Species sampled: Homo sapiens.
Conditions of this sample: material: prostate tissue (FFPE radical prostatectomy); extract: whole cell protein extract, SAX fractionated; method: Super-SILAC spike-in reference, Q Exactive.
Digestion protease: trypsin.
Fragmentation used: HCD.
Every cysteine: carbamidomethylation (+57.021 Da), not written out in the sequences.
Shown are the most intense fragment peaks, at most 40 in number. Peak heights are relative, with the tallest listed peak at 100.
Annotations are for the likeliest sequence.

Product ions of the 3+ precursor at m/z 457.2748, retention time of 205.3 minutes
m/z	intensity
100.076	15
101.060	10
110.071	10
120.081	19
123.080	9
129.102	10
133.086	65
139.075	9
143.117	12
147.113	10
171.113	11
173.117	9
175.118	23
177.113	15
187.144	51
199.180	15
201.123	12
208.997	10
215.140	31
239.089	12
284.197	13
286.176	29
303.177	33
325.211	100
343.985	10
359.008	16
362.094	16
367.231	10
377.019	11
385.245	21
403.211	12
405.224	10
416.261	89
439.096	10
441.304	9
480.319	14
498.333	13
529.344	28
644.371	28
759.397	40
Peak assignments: y1 +R (175.118), y2 +Q (303.177), y3 +L (416.261), y4 +I (529.344), y5 +N[+0.9840] (644.371), y6 +D (759.397), b2 +TL (215.140), b3 +A (286.176), b4 +V (385.245), b5 +L (498.333), b4-H2O (367.231), b5-H2O (480.319), a2 (187.144), AV-CO internal (143.117), AV internal (171.113), LAV internal (284.197)
Plausible peptides:
  TLAVLLDN[+0.9840]ILQR, probability 60%
  TIAVLLDDILQR, probability 35%
Observed mass: 1368.803 Da